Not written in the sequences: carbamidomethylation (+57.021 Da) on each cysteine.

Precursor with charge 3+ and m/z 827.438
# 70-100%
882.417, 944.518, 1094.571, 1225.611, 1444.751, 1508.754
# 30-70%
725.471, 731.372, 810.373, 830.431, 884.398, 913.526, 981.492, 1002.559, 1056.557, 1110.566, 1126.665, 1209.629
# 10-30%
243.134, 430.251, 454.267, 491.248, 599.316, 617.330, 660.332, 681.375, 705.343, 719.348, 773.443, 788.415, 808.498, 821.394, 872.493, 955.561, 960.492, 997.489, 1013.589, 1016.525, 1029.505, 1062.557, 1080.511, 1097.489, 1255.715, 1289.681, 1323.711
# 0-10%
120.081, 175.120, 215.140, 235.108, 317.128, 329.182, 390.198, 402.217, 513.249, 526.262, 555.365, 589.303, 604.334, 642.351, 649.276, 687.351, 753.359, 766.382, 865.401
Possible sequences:
1) IEIPLDKYPDYNFM[+15.9949]GIIIGPR 90%
Modified residues: oxidation on M14 | Molecular formula: C116H178N26O32S | Bonds covered: 8 of 20 | From protein: Branchpoint-bridging protein (BN1205_099960, B6K9F2) | Precursor neutral mass: 2479.292 Da | Residues the ladder does not order: I1-E2, I3-D6, K7-Y8, P9-N12, G15-I16, I17-P20
What each peak is:
1508.754	y13
1110.566	y19-H2O++
1002.559	y9-NH3
725.471	y7
731.372	b12++
617.330	PLDKY internal
243.134	b2
872.493	y8
681.375	b6
454.267	PLDK internal
555.365	y5
120.081	immonium F
215.140	a2
175.120	y1

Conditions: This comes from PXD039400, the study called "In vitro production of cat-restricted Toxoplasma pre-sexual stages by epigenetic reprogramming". The study covers Homo sapiens and Toxoplasma gondii RH. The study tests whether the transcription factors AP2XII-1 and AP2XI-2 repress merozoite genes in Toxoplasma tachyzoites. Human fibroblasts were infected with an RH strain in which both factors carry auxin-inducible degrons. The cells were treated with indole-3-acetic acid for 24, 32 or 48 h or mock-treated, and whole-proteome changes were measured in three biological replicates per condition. Sample details: strain: RH AP2XII-1 mAID / AP2XI-2 mAID; material: infected human foreskin fibroblast cells; genotype: AP2XII-1 and AP2XI-2 conditional double knockdown (auxin-inducible degron); treatment: indole-3-acetic acid (AP2 depletion); time: 48 h; medium: DMEM with 10% fetal bovine serum. Digestion was done with trypsin. The spectra were recorded on Q Exactive HF.